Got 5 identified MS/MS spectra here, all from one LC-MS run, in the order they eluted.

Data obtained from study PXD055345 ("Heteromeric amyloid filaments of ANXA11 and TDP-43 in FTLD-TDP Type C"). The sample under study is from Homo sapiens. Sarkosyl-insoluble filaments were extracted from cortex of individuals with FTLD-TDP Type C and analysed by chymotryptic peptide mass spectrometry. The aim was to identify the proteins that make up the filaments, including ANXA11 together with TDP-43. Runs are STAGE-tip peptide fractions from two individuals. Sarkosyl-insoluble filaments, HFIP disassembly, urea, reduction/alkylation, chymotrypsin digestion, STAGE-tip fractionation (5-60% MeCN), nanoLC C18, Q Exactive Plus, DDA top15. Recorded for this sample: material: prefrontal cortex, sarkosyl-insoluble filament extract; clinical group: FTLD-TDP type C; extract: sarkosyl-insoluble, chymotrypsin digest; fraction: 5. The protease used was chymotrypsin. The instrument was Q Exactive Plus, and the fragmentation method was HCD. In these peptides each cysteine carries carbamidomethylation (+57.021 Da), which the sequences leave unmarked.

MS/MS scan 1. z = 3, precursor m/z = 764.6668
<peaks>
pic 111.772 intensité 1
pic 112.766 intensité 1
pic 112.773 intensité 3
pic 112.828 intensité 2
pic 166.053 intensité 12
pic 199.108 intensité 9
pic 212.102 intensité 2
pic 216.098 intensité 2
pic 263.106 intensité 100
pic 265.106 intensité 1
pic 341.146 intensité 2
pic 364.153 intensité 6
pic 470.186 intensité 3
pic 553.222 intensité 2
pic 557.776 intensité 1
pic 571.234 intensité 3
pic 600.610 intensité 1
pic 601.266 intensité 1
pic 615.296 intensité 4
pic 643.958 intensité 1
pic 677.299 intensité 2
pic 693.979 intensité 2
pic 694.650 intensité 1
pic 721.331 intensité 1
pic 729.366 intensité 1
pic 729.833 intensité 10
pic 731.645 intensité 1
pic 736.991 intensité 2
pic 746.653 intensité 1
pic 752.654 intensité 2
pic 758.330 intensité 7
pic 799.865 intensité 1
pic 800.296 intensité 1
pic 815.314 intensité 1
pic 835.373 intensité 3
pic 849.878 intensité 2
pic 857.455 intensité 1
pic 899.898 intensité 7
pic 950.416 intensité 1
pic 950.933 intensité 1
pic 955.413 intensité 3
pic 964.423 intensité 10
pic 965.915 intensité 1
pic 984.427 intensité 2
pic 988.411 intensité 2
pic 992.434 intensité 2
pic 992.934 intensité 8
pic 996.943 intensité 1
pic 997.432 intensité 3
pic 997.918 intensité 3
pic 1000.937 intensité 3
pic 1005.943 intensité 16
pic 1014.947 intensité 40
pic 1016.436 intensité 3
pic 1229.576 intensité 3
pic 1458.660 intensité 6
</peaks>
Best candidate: SQDNRKKEQDGGDPNEETPM[Oxidation] at M+1 (99%)
Modifications: oxidation on M20
Formula: C89H143N29O40S
Calculated mass: 2289.9768 Da
Marked peaks:
<peaks>
pic 111.772 intensité 1 [unassigned]
pic 112.766 intensité 1 [unassigned]
pic 112.773 intensité 3 [unassigned]
pic 112.828 intensité 2 [unassigned]
pic 166.053 intensité 12 [y_1]
pic 199.108 intensité 9 [y_2-CH4SO]
pic 212.102 intensité 2 [PN internal]
pic 216.098 intensité 2 [b_2]
pic 263.106 intensité 100 [y_2]
pic 265.106 intensité 1 [unassigned]
pic 341.146 intensité 2 [PNE internal]
pic 364.153 intensité 6 [y_3]
pic 470.186 intensité 3 [PNEE internal]
pic 553.222 intensité 2 [unassigned]
pic 557.776 intensité 1 [b_9²⁺]
pic 571.234 intensité 3 [PNEET internal]
pic 600.610 intensité 1 [unassigned]
pic 601.266 intensité 1 [b_5]
pic 615.296 intensité 4 [b_10²⁺]
pic 643.958 intensité 1 [unassigned]
pic 677.299 intensité 2 [unassigned]
pic 693.979 intensité 2 [unassigned]
pic 694.650 intensité 1 [unassigned]
pic 721.331 intensité 1 [unassigned]
pic 729.366 intensité 1 [b_6]
pic 729.833 intensité 10 [b_13²⁺]
pic 731.645 intensité 1 [unassigned]
pic 736.991 intensité 2 [unassigned]
pic 746.653 intensité 1 [unassigned]
pic 752.654 intensité 2 [unassigned]
pic 758.330 intensité 7 [parent-H2O³⁺]
pic 799.865 intensité 1 [unassigned]
pic 800.296 intensité 1 [unassigned]
pic 815.314 intensité 1 [y_7-H2O]
pic 835.373 intensité 3 [b_15²⁺]
pic 849.878 intensité 2 [unassigned]
pic 857.455 intensité 1 [b_7]
pic 899.898 intensité 7 [b_16²⁺]
pic 950.416 intensité 1 [unassigned]
pic 950.933 intensité 1 [unassigned]
pic 955.413 intensité 3 [b_17-H2O²⁺]
pic 964.423 intensité 10 [b_17²⁺]
pic 965.915 intensité 1 [unassigned]
pic 984.427 intensité 2 [unassigned]
pic 988.411 intensité 2 [unassigned]
pic 992.434 intensité 2 [unassigned]
pic 992.934 intensité 8 [unassigned]
pic 996.943 intensité 1 [unassigned]
pic 997.432 intensité 3 [unassigned]
pic 997.918 intensité 3 [unassigned]
pic 1000.937 intensité 3 [unassigned]
pic 1005.943 intensité 16 [b_18-H2O²⁺]
pic 1014.947 intensité 40 [b_18²⁺]
pic 1016.436 intensité 3 [unassigned]
pic 1229.576 intensité 3 [b_10]
pic 1458.660 intensité 6 [b_13]
</peaks>

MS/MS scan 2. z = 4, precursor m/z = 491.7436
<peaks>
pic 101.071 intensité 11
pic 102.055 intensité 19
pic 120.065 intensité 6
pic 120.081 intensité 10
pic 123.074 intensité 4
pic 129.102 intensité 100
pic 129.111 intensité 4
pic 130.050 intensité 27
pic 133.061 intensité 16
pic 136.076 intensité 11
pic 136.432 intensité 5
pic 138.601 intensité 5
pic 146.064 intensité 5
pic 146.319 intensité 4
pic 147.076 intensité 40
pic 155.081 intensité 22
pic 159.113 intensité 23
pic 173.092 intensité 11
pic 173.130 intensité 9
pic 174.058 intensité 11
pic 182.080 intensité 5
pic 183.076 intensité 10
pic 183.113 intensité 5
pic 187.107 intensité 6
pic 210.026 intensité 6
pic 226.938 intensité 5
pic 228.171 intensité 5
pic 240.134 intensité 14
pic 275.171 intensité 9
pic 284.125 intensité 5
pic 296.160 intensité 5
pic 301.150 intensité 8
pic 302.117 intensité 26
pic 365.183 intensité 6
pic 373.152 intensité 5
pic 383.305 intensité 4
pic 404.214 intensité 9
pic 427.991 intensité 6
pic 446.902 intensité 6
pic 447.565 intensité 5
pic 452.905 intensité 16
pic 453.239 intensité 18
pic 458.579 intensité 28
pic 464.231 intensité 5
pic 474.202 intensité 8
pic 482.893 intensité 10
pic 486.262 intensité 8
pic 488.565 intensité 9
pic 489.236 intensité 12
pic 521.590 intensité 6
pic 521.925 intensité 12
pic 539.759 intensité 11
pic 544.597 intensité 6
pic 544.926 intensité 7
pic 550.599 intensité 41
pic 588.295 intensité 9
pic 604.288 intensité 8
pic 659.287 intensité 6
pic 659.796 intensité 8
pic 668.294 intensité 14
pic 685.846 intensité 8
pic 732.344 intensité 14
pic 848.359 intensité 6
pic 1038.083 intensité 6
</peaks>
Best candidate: EALSVKEETKEDAEEKQ at M+1 (99%)
Modifications: none
Formula: C81H135N21O35
Calculated mass: 1961.9429 Da
Marked peaks:
<peaks>
pic 101.071 intensité 11 [imm Q]
pic 102.055 intensité 19 [a_1]
pic 120.065 intensité 6 [unassigned]
pic 120.081 intensité 10 [unassigned]
pic 123.074 intensité 4 [unassigned]
pic 129.102 intensité 100 [unassigned]
pic 129.111 intensité 4 [unassigned]
pic 130.050 intensité 27 [y_1-NH3]
pic 133.061 intensité 16 [unassigned]
pic 136.076 intensité 11 [unassigned]
pic 136.432 intensité 5 [unassigned]
pic 138.601 intensité 5 [unassigned]
pic 146.064 intensité 5 [unassigned]
pic 146.319 intensité 4 [unassigned]
pic 147.076 intensité 40 [y_1]
pic 155.081 intensité 22 [unassigned]
pic 159.113 intensité 23 [unassigned]
pic 173.092 intensité 11 [a_2]
pic 173.130 intensité 9 [unassigned]
pic 174.058 intensité 11 [unassigned]
pic 182.080 intensité 5 [unassigned]
pic 183.076 intensité 10 [b_2-H2O]
pic 183.113 intensité 5 [unassigned]
pic 187.107 intensité 6 [unassigned]
pic 210.026 intensité 6 [unassigned]
pic 226.938 intensité 5 [unassigned]
pic 228.171 intensité 5 [unassigned]
pic 240.134 intensité 14 [unassigned]
pic 275.171 intensité 9 [y_2]
pic 284.125 intensité 5 [unassigned]
pic 296.160 intensité 5 [b_3-H2O]
pic 301.150 intensité 8 [unassigned]
pic 302.117 intensité 26 [unassigned]
pic 365.183 intensité 6 [unassigned]
pic 373.152 intensité 5 [unassigned]
pic 383.305 intensité 4 [unassigned]
pic 404.214 intensité 9 [y_3]
pic 427.991 intensité 6 [unassigned]
pic 446.902 intensité 6 [unassigned]
pic 447.565 intensité 5 [unassigned]
pic 452.905 intensité 16 [unassigned]
pic 453.239 intensité 18 [unassigned]
pic 458.579 intensité 28 [unassigned]
pic 464.231 intensité 5 [unassigned]
pic 474.202 intensité 8 [unassigned]
pic 482.893 intensité 10 [unassigned]
pic 486.262 intensité 8 [unassigned]
pic 488.565 intensité 9 [y_12³⁺]
pic 489.236 intensité 12 [unassigned]
pic 521.590 intensité 6 [y_13³⁺]
pic 521.925 intensité 12 [y_13³⁺ isotope]
pic 539.759 intensité 11 [unassigned]
pic 544.597 intensité 6 [unassigned]
pic 544.926 intensité 7 [unassigned]
pic 550.599 intensité 41 [y_14³⁺]
pic 588.295 intensité 9 [y_15³⁺]
pic 604.288 intensité 8 [y_5]
pic 659.287 intensité 6 [y_11-H2O²⁺]
pic 659.796 intensité 8 [unassigned]
pic 668.294 intensité 14 [y_11²⁺]
pic 685.846 intensité 8 [unassigned]
pic 732.344 intensité 14 [y_12²⁺]
pic 848.359 intensité 6 [y_7]
pic 1038.083 intensité 6 [unassigned]
</peaks>

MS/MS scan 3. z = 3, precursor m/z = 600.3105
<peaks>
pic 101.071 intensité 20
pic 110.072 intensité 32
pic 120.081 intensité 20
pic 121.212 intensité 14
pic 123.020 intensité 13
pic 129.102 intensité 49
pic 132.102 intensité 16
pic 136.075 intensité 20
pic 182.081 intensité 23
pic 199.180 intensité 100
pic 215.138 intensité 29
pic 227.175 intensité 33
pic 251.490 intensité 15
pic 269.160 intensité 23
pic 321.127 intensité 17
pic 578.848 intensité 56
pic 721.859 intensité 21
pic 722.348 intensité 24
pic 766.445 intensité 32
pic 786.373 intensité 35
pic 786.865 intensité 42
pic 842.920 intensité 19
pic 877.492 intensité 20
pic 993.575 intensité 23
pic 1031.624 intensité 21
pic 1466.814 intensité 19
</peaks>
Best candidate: LLECDSSVQGALQKHL at M+1 (90%)
Modifications: only the fixed ones
Formula: C76H128N22O26S
Calculated mass: 1796.9091 Da
Marked peaks:
<peaks>
pic 101.071 intensité 20 [imm Q]
pic 110.072 intensité 32 [imm H]
pic 120.081 intensité 20 [unassigned]
pic 121.212 intensité 14 [unassigned]
pic 123.020 intensité 13 [unassigned]
pic 129.102 intensité 49 [unassigned]
pic 132.102 intensité 16 [y_1]
pic 136.075 intensité 20 [unassigned]
pic 182.081 intensité 23 [unassigned]
pic 199.180 intensité 100 [a_2]
pic 215.138 intensité 29 [unassigned]
pic 227.175 intensité 33 [b_2]
pic 251.490 intensité 15 [unassigned]
pic 269.160 intensité 23 [y_2]
pic 321.127 intensité 17 [unassigned]
pic 578.848 intensité 56 [unassigned]
pic 721.859 intensité 21 [y_13²⁺]
pic 722.348 intensité 24 [unassigned]
pic 766.445 intensité 32 [y_7]
pic 786.373 intensité 35 [y_14²⁺]
pic 786.865 intensité 42 [unassigned]
pic 842.920 intensité 19 [y_15²⁺]
pic 877.492 intensité 20 [y_8-NH3]
pic 993.575 intensité 23 [y_9]
pic 1031.624 intensité 21 [unassigned]
pic 1466.814 intensité 19 [unassigned]
</peaks>

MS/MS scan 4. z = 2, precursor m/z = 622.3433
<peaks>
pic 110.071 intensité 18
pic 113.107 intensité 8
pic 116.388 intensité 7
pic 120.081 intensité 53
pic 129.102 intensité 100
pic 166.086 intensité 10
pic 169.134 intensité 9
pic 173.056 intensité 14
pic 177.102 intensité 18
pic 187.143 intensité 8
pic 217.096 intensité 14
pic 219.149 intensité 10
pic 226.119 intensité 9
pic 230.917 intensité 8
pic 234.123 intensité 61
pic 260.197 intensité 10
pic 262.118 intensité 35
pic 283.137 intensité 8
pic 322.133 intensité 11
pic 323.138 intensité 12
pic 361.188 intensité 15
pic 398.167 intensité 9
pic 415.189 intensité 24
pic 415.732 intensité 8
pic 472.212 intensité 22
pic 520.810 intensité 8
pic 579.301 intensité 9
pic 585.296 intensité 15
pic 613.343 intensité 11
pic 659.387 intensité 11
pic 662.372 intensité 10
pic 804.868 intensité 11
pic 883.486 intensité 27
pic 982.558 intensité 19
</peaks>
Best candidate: NFVGKILGPQGN (90%)
Modifications: none
Formula: C56H90N16O16
Calculated mass: 1242.6721 Da
Marked peaks:
<peaks>
pic 110.071 intensité 18 [unassigned]
pic 113.107 intensité 8 [unassigned]
pic 116.388 intensité 7 [unassigned]
pic 120.081 intensité 53 [imm F]
pic 129.102 intensité 100 [unassigned]
pic 166.086 intensité 10 [unassigned]
pic 169.134 intensité 9 [unassigned]
pic 173.056 intensité 14 [y_2-NH3]
pic 177.102 intensité 18 [unassigned]
pic 187.143 intensité 8 [unassigned]
pic 217.096 intensité 14 [unassigned]
pic 219.149 intensité 10 [unassigned]
pic 226.119 intensité 9 [PQ internal]
pic 230.917 intensité 8 [unassigned]
pic 234.123 intensité 61 [a_2]
pic 260.197 intensité 10 [unassigned]
pic 262.118 intensité 35 [b_2]
pic 283.137 intensité 8 [GPQ internal]
pic 322.133 intensité 11 [unassigned]
pic 323.138 intensité 12 [unassigned]
pic 361.188 intensité 15 [b_3]
pic 398.167 intensité 9 [y_4-NH3]
pic 415.189 intensité 24 [y_4]
pic 415.732 intensité 8 [unassigned]
pic 472.212 intensité 22 [y_5]
pic 520.810 intensité 8 [unassigned]
pic 579.301 intensité 9 [unassigned]
pic 585.296 intensité 15 [y_6]
pic 613.343 intensité 11 [parent-H2O²⁺]
pic 659.387 intensité 11 [b_6]
pic 662.372 intensité 10 [unassigned]
pic 804.868 intensité 11 [unassigned]
pic 883.486 intensité 27 [y_9]
pic 982.558 intensité 19 [y_10]
</peaks>

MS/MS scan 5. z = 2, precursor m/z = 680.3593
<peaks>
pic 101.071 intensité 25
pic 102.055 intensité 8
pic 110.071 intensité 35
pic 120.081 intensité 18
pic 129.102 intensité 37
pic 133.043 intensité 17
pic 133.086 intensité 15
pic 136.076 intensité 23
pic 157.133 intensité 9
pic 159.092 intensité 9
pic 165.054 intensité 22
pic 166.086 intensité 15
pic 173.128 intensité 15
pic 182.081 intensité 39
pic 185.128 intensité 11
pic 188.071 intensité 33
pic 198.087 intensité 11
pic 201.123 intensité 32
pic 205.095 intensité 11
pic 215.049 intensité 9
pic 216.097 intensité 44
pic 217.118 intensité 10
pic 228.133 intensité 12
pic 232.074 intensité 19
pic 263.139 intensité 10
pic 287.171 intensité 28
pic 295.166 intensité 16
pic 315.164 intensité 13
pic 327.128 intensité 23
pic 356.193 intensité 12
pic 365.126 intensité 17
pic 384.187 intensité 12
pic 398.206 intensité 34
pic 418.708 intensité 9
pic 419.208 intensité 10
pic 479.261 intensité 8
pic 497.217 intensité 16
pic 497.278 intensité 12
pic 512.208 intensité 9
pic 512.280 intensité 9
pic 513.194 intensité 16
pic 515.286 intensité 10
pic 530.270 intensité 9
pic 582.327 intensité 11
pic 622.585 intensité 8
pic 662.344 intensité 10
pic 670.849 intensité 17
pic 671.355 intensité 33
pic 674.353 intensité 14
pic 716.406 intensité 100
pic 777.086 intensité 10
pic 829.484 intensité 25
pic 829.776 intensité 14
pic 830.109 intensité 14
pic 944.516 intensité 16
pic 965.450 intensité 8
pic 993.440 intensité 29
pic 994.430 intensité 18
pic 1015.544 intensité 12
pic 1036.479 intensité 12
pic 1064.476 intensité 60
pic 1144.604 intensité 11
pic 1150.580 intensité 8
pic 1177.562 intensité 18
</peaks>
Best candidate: QSQADIPIRSPF at M+1 (99%)
Modifications: none
Formula: C60H95N17O19
Calculated mass: 1357.6990 Da
Marked peaks:
<peaks>
pic 101.071 intensité 25 [a_1]
pic 102.055 intensité 8 [unassigned]
pic 110.071 intensité 35 [unassigned]
pic 120.081 intensité 18 [imm F]
pic 129.102 intensité 37 [unassigned]
pic 133.043 intensité 17 [unassigned]
pic 133.086 intensité 15 [unassigned]
pic 136.076 intensité 23 [unassigned]
pic 157.133 intensité 9 [unassigned]
pic 159.092 intensité 9 [unassigned]
pic 165.054 intensité 22 [unassigned]
pic 166.086 intensité 15 [y_1]
pic 173.128 intensité 15 [unassigned]
pic 182.081 intensité 39 [unassigned]
pic 185.128 intensité 11 [unassigned]
pic 188.071 intensité 33 [unassigned]
pic 198.087 intensité 11 [b_2-H2O]
pic 201.123 intensité 32 [unassigned]
pic 205.095 intensité 11 [unassigned]
pic 215.049 intensité 9 [unassigned]
pic 216.097 intensité 44 [b_2]
pic 217.118 intensité 10 [unassigned]
pic 228.133 intensité 12 [unassigned]
pic 232.074 intensité 19 [unassigned]
pic 263.139 intensité 10 [y_2]
pic 287.171 intensité 28 [unassigned]
pic 295.166 intensité 16 [unassigned]
pic 315.164 intensité 13 [unassigned]
pic 327.128 intensité 23 [b_3-NH3]
pic 356.193 intensité 12 [unassigned]
pic 365.126 intensité 17 [unassigned]
pic 384.187 intensité 12 [unassigned]
pic 398.206 intensité 34 [unassigned]
pic 418.708 intensité 9 [unassigned]
pic 419.208 intensité 10 [unassigned]
pic 479.261 intensité 8 [unassigned]
pic 497.217 intensité 16 [unassigned]
pic 497.278 intensité 12 [unassigned]
pic 512.208 intensité 9 [b_5-H2O]
pic 512.280 intensité 9 [unassigned]
pic 513.194 intensité 16 [b_5-NH3]
pic 515.286 intensité 10 [unassigned]
pic 530.270 intensité 9 [unassigned]
pic 582.327 intensité 11 [unassigned]
pic 622.585 intensité 8 [unassigned]
pic 662.344 intensité 10 [unassigned]
pic 670.849 intensité 17 [parent-H2O²⁺]
pic 671.355 intensité 33 [parent-H2O²⁺ isotope]
pic 674.353 intensité 14 [unassigned]
pic 716.406 intensité 100 [y_6]
pic 777.086 intensité 10 [unassigned]
pic 829.484 intensité 25 [y_7]
pic 829.776 intensité 14 [unassigned]
pic 830.109 intensité 14 [unassigned]
pic 944.516 intensité 16 [y_8]
pic 965.450 intensité 8 [unassigned]
pic 993.440 intensité 29 [unassigned]
pic 994.430 intensité 18 [unassigned]
pic 1015.544 intensité 12 [y_9]
pic 1036.479 intensité 12 [unassigned]
pic 1064.476 intensité 60 [unassigned]
pic 1144.604 intensité 11 [unassigned]
pic 1150.580 intensité 8 [unassigned]
pic 1177.562 intensité 18 [unassigned]
</peaks>